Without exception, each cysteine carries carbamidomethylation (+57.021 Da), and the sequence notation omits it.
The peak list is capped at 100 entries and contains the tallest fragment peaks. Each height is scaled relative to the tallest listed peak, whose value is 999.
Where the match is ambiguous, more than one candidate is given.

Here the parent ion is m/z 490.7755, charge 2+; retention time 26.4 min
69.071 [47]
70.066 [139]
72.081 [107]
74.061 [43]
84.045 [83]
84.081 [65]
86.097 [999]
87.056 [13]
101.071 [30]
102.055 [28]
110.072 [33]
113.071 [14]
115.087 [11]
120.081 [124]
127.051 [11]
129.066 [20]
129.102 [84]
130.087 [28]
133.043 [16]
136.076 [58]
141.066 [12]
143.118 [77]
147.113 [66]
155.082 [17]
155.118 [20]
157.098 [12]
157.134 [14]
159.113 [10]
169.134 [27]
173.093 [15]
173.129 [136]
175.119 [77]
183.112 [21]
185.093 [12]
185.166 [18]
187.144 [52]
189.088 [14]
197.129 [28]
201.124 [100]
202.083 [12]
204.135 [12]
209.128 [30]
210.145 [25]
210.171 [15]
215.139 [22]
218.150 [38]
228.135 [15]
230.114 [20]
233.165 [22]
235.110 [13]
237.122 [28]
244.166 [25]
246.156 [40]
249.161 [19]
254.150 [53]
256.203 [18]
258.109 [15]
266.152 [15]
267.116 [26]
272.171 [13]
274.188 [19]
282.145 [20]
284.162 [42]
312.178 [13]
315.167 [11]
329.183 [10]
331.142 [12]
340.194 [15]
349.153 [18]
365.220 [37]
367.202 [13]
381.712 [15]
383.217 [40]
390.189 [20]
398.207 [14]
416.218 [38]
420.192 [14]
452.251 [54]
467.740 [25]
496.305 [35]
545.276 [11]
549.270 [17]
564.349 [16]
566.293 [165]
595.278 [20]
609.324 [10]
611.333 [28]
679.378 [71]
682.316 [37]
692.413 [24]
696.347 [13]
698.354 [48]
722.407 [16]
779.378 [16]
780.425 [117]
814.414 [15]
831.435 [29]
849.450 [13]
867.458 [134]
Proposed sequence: ISTINSFAK
Chance of being right: 0.99
Not ruled out: none in contention
Modifications: none
Molecular formula: C44H73N11O14
Explained intensity: 60%
Bond coverage: 8 of 8
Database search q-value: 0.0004
Protein: Eukaryotic translation initiation factor 3 subunit L (TGGT1_273460, A0A125YVE2)
Position in protein: 478-486
Peak annotations:
86.097,imm. L/I
566.293,y5
173.129,a2
867.458,y8
120.081,imm. F
780.425,y7
201.124,b2
129.102,y1-H2O
679.378,y6
147.113,y1
84.081,imm. K-NH3
452.251,y4
187.144,int(TI-CO)
74.061,imm. T
284.162,b3-H2O
218.150,y2
416.218,int(STIN)
365.220,y3
130.087,y1-NH3
197.129,int(TI-H2O)
215.139,int(TI)
183.112,b2-H2O
349.153,int(NSF)
549.270,y5-NH3
228.135,int(IN)
340.194,y6++
381.712,y7-H2O++
189.088,int(ST)
235.110,int(SF)
87.056,imm. N
849.450,y8-H2O
331.142,int(NSF-H2O)
202.083,int(NS)
315.167,int(INS)
329.183,int(TIN)

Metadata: The sample is from Toxoplasma gondii GT1. Protein digestion was performed with trypsin. Instrument for these spectra: Q Exactive.